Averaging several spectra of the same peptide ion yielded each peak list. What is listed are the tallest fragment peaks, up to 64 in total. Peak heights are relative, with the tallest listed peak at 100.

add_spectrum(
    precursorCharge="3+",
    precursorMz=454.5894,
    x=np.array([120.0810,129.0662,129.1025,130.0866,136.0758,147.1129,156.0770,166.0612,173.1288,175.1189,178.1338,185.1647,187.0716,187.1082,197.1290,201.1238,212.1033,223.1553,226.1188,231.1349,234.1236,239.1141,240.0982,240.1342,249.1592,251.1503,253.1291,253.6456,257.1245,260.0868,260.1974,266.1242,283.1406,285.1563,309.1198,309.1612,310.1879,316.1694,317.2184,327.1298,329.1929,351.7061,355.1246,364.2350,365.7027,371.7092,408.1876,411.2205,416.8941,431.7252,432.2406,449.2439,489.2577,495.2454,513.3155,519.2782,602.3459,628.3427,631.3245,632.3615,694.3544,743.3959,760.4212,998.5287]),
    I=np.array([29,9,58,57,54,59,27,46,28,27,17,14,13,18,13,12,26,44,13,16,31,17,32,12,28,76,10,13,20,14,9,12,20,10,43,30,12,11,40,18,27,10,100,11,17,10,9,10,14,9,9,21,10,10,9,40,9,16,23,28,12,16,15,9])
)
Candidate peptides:
1. IHITHQISDGLK (99%)
PTMs: none
Formula: C60H100N18O18
Bonds covered: 10 of 11
Order not fixed by the main ion series: S8-D9
Assigned peaks: y1 147.1129, y2 260.1974, y3 317.2184, y5 519.2782, y6 632.3615, y7 760.4212, y8 2+ 449.2439, y9 998.5287, y11 3+ 416.8941, b2 251.1503, b3 364.2350, b5 602.3459, b6 2+ 365.7027, y1-H2O 129.1025, y1-NH3 130.0866, y7-NH3 743.3959, y7-H2O 2+ 371.7092, a2 223.1553, internal SDG 260.0868, internal HITH 489.2577

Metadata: In terms of species, the sample is from Escherichia coli. Method used for fragmentation: HCD.